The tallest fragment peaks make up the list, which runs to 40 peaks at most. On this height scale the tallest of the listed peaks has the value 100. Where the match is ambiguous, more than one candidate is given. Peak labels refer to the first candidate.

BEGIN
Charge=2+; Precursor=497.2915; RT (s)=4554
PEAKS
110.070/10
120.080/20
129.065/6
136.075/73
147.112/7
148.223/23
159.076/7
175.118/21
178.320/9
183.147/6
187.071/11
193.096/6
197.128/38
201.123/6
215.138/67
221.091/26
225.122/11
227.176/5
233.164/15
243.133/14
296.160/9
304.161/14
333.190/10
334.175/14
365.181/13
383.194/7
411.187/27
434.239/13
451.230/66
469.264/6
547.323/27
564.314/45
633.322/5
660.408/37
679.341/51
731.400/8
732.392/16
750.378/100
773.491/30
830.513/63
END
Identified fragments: 136.075 Imm-Y; 147.112 y(1); 193.096 a(2); 221.091 b(2); 333.190 y(2); 334.175 b(3); 434.239 y(3); 547.323 y(4); 660.408 y(5); 773.491 y(6); 830.513 y(7)
Assignment: YGLLLTWK (0.99)
Mods: none
Monoisotopic mass: 992.5695 Da
Precursor mass error: -1.1 ppm
Explained intensity: 32%
Order not shown by the fragments: none

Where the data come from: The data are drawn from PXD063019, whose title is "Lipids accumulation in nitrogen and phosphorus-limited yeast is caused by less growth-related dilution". Organisms in this study: Yarrowia lipolytica and Rhodotorula toruloides. The sample: strain: IFO0880; material: cells; method: label-free data-dependent acquisition, Orbitrap Fusion Lumos. Protein digestion was performed with trypsin. Fragmentation mode: HCD.